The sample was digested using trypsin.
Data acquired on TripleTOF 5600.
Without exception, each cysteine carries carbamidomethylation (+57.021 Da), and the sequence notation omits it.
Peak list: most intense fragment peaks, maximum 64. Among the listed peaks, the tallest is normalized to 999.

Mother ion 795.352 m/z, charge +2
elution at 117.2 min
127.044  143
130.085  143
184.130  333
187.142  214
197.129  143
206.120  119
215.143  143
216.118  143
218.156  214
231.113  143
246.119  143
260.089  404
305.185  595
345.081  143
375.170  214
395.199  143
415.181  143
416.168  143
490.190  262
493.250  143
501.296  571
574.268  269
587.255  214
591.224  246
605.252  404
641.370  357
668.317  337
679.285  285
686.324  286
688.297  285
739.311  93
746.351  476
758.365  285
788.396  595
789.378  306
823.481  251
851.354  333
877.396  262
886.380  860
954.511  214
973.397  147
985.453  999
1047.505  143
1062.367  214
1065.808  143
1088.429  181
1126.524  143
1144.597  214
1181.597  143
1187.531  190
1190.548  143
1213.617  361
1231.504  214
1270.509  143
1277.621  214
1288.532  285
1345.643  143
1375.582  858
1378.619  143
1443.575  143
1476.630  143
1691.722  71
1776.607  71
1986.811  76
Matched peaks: 130.085 is y1-NH3 | 187.142 is a2 | 197.129 is b2-H2O | 260.089 is int SGD | 305.185 is y3 | 501.296 is y5 | 587.255 is b6-H2O | 605.252 is b6 | 641.370 is y7-H3PO4 | 679.285 is y13-H2O++ | 686.324 is b7-H2O | 688.297 is y13++ | 746.351 is parent-H3PO4++ | 788.396 is y8-H3PO4 | 851.354 is b8 | 886.380 is y8 | 985.453 is y9 | 1187.531 is b12-H3PO4 | 1190.548 is y12-H3PO4 | 1231.504 is y11 | 1270.509 is y12-H2O | 1288.532 is y12 | 1375.582 is y13 | 1378.619 is y14-H3PO4 | 1443.575 is b14 | 1476.630 is y14
Best hit: ITSGDMVM[Oxidation]AS[Phospho]PVSAK
P(correct): 0.99
Elemental formula: C62H109N16O26PS2 | Theoretical neutral mass: 1588.6878 Da | Matched intensity: 57% | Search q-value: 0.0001 | Order taken from the database: D5-M6, A9-S10, P11-V12, S13-A14